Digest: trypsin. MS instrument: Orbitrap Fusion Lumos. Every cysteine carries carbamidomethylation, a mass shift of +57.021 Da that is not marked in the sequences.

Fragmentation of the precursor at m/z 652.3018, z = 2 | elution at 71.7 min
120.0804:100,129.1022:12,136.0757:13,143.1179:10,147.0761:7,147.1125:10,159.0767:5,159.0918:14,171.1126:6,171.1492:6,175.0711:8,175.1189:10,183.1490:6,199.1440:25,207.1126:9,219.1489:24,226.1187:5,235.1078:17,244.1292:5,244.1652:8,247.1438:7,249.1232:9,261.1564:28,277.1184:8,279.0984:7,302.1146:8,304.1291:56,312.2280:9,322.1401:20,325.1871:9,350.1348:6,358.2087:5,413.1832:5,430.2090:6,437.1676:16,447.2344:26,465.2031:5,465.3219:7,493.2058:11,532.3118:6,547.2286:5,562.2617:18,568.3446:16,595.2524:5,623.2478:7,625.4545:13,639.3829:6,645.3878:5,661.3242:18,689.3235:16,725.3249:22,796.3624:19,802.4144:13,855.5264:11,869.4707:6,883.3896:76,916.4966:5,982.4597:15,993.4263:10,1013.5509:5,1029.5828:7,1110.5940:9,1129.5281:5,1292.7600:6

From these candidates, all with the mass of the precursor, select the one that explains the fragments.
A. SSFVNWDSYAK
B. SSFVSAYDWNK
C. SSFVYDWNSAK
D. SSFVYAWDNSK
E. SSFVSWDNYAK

The answer is B. Matched b and y ions stand at 6 for A, 11 for B, 6 for C, 6 for D and 7 for E.

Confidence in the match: 99%
Assignments:
- 147.1125: y1
- 261.1564: y2
- 447.2344: y3
- 562.2617: y4
- 725.3249: y5
- 796.3624: y6
- 883.3896: y7
- 982.4597: y8
- 1129.5281: y9
- 175.0711: b2
- 322.1401: b3
- 129.1022: y1-H2O
- 244.1292: y2-NH3
- 430.2090: y3-NH3
- 304.1291: b3-H2O
- 147.0761: a2
- 159.0767: int(SA)
- 207.1126: int(SF-CO)
- 219.1489: int(FV-CO)
- 235.1078: int(SF)
- 247.1438: int(FV)
- 279.0984: int(YD)
- 302.1146: int(DW)
- 350.1348: int(AYD)
- 437.1676: int(SAYD)
- 120.0804: F immonium
- 136.0757: Y immonium
- 159.0918: W immonium